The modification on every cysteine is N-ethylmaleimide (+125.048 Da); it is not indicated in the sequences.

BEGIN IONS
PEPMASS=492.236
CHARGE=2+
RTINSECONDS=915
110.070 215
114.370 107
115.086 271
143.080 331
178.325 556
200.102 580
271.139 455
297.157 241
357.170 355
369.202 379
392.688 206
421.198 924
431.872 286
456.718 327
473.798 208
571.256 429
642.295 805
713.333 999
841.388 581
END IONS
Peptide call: AAGAAASDHGR
Match confidence: confident, 99%
Mods: none
Calculated monoisotopic mass: 982.4581 Da
Matched intensity: 83%
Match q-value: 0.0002
Organism: Rhodotorula toruloides
Precursor neutral mass: 982.457 Da
Termini: one end was not made by the enzyme
Order taken from the database: S7-D8, H9-R11
Labelled peaks: y3 +HGR (369.202) | y5 +SD (571.256) | y6 +A (642.295) | y7 +A (713.333) | y7(2+) (357.170) | y8(2+) +A (392.688) | y9 +G (841.388) | y9(2+) (421.198) | y10(2+) +A (456.718) | b2 +AA (143.080) | b3 +G (200.102) | b4 +A (271.139) | a2 (115.086) | immonium H (110.070)

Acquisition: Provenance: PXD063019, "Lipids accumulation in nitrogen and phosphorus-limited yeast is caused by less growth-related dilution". The study's record names Yarrowia lipolytica and Rhodotorula toruloides. Sample conditions: strain: IFO0880; material: cells; method: label-free data-dependent acquisition, Orbitrap Fusion Lumos. The enzyme used for digestion was trypsin. Fragmentation = HCD.